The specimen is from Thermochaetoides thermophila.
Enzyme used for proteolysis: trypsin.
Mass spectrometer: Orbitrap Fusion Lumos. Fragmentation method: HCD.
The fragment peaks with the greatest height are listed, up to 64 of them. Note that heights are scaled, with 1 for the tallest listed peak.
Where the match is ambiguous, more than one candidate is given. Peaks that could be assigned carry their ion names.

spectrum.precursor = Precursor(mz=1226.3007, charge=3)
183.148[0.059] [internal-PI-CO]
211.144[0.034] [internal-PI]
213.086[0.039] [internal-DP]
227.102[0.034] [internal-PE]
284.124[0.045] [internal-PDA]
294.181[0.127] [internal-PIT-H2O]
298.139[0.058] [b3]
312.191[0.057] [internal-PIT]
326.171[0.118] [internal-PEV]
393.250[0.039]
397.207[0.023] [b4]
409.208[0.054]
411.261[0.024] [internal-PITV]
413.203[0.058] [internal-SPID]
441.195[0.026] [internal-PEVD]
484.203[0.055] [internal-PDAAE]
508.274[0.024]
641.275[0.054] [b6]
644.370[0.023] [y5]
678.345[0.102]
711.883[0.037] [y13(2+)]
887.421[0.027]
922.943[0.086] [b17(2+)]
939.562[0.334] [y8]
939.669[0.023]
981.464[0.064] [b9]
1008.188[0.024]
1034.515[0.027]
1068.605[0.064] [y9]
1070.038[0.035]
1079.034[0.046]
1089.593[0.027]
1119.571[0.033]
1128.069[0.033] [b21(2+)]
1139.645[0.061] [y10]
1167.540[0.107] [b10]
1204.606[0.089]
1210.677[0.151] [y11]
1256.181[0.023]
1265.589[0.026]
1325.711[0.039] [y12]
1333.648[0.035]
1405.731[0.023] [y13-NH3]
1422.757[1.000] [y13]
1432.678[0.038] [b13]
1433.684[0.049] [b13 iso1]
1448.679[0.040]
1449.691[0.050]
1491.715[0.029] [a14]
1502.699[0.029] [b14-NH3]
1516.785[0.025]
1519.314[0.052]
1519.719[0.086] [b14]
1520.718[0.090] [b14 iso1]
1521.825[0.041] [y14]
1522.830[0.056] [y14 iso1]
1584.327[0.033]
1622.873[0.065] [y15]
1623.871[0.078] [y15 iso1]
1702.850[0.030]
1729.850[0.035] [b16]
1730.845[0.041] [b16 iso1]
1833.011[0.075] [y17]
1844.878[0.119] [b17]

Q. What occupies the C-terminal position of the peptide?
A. Arginine [R].

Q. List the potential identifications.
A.
#1 APEVDEPSRWPPASPIDPITVPDAAEPVVQELVR [confident]

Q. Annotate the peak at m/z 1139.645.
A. The peak at m/z 1139.645 belongs to y10, i.e. the last 10 residues (AEPVVQELVR), charge 1+.

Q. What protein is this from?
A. MICOS complex subunit MIC60 (CTHT_0073820, G0SHY5, Chaetomium thermophilum), residues 299 to 332.

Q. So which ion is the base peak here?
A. The ion y13 accounts for m/z 1422.757: the last 13 residues (PDAAEPVVQELVR), charge 1+.

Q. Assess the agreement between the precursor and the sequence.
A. The calculated m/z comes out at 1226.3001, for an error of +0.5 ppm.